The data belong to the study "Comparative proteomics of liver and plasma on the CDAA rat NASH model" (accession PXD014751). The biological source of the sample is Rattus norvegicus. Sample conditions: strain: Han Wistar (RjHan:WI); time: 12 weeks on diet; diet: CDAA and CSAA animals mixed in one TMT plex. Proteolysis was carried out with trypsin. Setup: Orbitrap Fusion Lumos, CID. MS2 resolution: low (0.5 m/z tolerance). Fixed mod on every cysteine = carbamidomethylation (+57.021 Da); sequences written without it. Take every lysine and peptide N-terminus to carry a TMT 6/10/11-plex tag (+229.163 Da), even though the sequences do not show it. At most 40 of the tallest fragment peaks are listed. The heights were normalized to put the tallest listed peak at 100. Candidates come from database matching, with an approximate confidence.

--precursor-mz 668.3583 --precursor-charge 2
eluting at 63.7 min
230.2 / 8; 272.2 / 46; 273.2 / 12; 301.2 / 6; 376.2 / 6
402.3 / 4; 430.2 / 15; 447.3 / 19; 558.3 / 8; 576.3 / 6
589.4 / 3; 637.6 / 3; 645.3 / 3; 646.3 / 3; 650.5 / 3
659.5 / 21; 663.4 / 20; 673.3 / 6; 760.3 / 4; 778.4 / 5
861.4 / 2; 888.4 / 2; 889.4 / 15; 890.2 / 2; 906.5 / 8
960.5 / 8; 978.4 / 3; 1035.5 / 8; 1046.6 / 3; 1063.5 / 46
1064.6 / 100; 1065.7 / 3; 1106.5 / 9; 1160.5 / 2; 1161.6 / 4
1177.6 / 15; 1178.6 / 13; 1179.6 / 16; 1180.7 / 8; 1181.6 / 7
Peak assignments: 301.2 -> b1, 376.2 -> y1, 402.3 -> a2, 430.2 -> b2, 447.3 -> y2, 558.3 -> b3, 576.3 -> y3, 646.3 -> y4-NH3, 659.5 -> precursor-H2O++, 663.4 -> y4, 673.3 -> b4, 760.3 -> b5, 778.4 -> y5, 861.4 -> a6, 888.4 -> y6-H2O, 889.4 -> b6, 890.2 -> b6 M+1, 906.5 -> y6, 960.5 -> b7, 1035.5 -> y7
Interpretation: AEQDSEAK (99%)
Mods: only the fixed ones | Chemical formula: C50[13C]8H96N12[15N]2O21 | Calculated monoisotopic mass: 1334.7084 Da | Stretches of unproven order: none